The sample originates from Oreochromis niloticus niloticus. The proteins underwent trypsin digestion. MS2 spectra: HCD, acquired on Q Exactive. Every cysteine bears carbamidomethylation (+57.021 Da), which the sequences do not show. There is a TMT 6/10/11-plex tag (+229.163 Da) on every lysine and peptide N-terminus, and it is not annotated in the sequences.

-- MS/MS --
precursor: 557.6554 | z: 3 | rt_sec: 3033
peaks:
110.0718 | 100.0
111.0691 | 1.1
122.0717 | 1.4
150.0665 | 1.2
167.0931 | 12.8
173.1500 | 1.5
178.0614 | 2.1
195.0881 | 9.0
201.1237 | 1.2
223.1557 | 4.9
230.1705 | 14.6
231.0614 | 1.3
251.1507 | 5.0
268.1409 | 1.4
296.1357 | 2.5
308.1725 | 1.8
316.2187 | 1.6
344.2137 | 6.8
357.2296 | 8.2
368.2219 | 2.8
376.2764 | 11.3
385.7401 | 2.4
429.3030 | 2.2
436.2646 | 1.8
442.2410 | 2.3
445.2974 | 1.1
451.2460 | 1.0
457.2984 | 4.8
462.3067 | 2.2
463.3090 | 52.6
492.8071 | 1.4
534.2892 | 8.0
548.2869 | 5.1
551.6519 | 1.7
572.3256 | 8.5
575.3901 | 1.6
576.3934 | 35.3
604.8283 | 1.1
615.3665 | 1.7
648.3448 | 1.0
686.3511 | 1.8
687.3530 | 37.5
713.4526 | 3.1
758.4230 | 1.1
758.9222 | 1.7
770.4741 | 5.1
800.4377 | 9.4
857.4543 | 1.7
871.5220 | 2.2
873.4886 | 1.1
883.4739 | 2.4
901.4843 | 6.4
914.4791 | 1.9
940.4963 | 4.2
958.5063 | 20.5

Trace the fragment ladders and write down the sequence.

Precursor (3+) at m/z 557.6554: neutral mass 1669.944 Da.

The y ladder begins at 19.018 (water plus a proton) and is read from the C-terminus:
y1 376.2764: +357.2586 = K(+229.16)
y2 463.3090: +87.0326 = S
y3 576.3934: +113.0844 = L/I
y4 713.4526: +137.0592 = H
y5 770.4741: +57.0215 = G
y6 871.5220: +101.0479 = T
Intact peptide (MH+) less the final y ion: 799.43 = residues left unassigned

From the N-terminus, the b series, with one proton (1.007) as its origin:
b1 344.2137: +343.2064 = N with the terminal +229.16
b2 457.2984: +113.0847 = L/I
b3 572.3256: +115.0272 = D
b4 687.3530: +115.0274 = D
b5 800.4377: +113.0847 = L/I
b6 901.4843: +101.0466 = T
b7 958.5063: +57.0220 = G

The matched peptide reads NIDDLTGHLSK and has a calculated mass of 1669.940 Da. Note that the steps do not separate L from I.

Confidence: 0.99
Annotation: immonium H = 110.0718, GH-CO internal = 167.0931, GH internal = 195.0881, LS internal = 201.1237, y2-H2O 2+ = 223.1557, tag ion = 230.1705, DD internal = 231.0614, HL internal = 251.1507, TGH internal = 296.1357, GHL internal = 308.1725, a1 = 316.2187, b1 = 344.2137, y4 2+ = 357.2296, y1 = 376.2764, y5 2+ = 385.7401, a2 = 429.3030, y6 2+ = 436.2646, y2-H2O = 445.2974, b2 = 457.2984, y2 = 463.3090, y7 2+ = 492.8071, b8 2+ = 548.2869, parent-H2O 3+ = 551.6519, b3 = 572.3256, y3 = 576.3934, b9 2+ = 604.8283, b10 2+ = 648.3448, b4 = 687.3530, y4 = 713.4526, y5 = 770.4741, b5 = 800.4377, y6 = 871.5220, a6 = 873.4886, b6-H2O = 883.4739, b6 = 901.4843, b7-H2O = 940.4963, b7 = 958.5063